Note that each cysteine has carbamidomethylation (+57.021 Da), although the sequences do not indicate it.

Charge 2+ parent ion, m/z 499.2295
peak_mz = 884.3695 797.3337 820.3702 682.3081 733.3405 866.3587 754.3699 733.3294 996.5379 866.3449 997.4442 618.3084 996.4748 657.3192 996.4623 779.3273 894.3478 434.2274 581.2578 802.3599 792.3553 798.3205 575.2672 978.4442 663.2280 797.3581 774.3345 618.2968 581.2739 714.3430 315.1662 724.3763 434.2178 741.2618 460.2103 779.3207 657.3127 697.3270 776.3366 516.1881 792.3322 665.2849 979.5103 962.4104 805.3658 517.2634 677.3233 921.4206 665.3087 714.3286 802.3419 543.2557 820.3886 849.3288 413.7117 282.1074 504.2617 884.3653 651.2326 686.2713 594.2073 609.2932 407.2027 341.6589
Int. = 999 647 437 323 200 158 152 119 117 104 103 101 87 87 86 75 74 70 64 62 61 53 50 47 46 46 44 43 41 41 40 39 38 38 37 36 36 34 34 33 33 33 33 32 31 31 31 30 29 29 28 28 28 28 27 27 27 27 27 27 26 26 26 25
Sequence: LSDTM(ox)TEGK
Conf.: almost certain
Other candidates: none
Formula: C39H68N10O18S | Calculated monoisotopic mass: 996.4434 Da | Precursor mass error: +1.1 ppm | Backbone bonds with an ion: 6 of 8 | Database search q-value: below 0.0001 | Neutral mass: 996.444 Da | Residues whose order the peaks leave open: E7-K9
Explained peaks: y_3-H2O 315.1662; y_6++ 341.6589; y_4 434.2274; y_5-CH4SO 517.2634; y_5 581.2578; y_6-CH4SO 618.3084; b_6 665.2849; y_6 682.3081; y_7-CH4SO 733.3405; y_7-H2O 779.3207; y_7 797.3337; y_8-CH4SO 820.3702; y_8-H2O 866.3587; y_8 884.3653

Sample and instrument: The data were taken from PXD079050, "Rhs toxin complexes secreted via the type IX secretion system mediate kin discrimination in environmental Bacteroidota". Derived from Chryseobacterium nematophagum. Sample conditions: material: culture supernatant (secreted proteins); genotype: wild type; time: overnight culture; extract: TCA precipitation. Proteins were proteolysed with trypsin. Which instrument? timsTOF HT.